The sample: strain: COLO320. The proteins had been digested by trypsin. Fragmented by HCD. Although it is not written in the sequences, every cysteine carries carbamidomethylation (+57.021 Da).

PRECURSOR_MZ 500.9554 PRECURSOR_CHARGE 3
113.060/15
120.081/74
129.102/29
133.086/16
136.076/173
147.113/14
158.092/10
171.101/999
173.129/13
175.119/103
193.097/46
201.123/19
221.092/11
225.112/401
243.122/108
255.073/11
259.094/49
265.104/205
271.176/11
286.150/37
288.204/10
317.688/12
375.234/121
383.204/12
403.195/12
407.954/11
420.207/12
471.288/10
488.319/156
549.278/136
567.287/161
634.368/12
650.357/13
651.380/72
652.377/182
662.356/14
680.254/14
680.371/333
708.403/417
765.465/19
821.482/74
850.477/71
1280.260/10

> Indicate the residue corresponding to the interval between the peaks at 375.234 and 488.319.
The difference is 113.085, which corresponds to leucine or isoleucine (L/I), residue mass 113.084.

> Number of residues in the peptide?
It contains 13 residues.

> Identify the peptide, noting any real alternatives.
REPPSLLGYLSLR
Confidence in the match: firm

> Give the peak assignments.
mz,ion
175.119,y1
288.204,y2
375.234,y3
488.319,y4
651.380,y5
708.403,y6
821.482,y7
286.150,b2
383.204,b3
567.287,b5
680.371,b6
850.477,b8
158.092,y1-NH3
271.176,y2-NH3
471.288,y4-NH3
549.278,b5-H2O
662.356,b6-H2O
652.377,a6
173.129,int. SL-CO
193.097,int. GY-CO
201.123,int. SL
221.092,int. GY
136.076,imm. Y

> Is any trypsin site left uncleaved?
Number missed: 1, directly after R1.

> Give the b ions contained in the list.
b2, b3, b5, b6 and b8.

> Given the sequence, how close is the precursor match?
A theoretical m/z of 500.9559 puts the error at -1.1 ppm.